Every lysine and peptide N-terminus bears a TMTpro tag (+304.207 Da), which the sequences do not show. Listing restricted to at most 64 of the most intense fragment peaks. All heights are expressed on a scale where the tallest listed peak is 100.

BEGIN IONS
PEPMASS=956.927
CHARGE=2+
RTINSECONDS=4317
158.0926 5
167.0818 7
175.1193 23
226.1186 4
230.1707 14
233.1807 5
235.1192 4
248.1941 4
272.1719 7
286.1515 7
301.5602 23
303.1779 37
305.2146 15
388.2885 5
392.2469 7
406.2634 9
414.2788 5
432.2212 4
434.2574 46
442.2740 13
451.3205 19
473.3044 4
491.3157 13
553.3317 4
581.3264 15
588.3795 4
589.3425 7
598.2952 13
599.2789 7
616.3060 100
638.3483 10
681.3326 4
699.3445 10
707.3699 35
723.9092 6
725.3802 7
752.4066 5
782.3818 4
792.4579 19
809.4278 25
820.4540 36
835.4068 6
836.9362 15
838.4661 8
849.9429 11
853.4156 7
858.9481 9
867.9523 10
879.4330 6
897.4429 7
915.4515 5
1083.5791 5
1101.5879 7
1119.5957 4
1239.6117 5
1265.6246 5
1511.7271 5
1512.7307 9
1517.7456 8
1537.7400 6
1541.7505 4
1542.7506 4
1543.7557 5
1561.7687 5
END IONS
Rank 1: EFGSLPT[+79.9663]T[+79.9663]PSEQR [favoured, 80%]; alternatively EFGS[+79.9663]LPTT[+79.9663]PSEQR [outside chance, 15%]
The site of the modification is ambiguous.
From protein: Syntaxin-7 (Stx7, O70439)
Position in protein: 72-84
Organism: Mus musculus
Peak assignments (top candidate): 158.0926 y1-NH3, 175.1193 y1, 286.1515 y2-NH3, 303.1779 y2, 305.2146 whole tag, 406.2634 a1, 432.2212 y3, 434.2574 b1, 553.3317 a2, 581.3264 b2, 598.2952 y5-H2O, 599.2789 y5-NH3, 616.3060 y5, 638.3483 b3, 699.3445 y6-H3PO4, 707.3699 b4-H2O, 725.3802 b4, 820.4540 b5-H2O, 838.4661 b5

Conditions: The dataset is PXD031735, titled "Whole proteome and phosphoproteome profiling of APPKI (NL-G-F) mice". The origin of the sample is Mus musculus. The sample: material: brain. The peptides come from proteins digested with trypsin. Spectra from Q Exactive HF, fragmentation method HCD.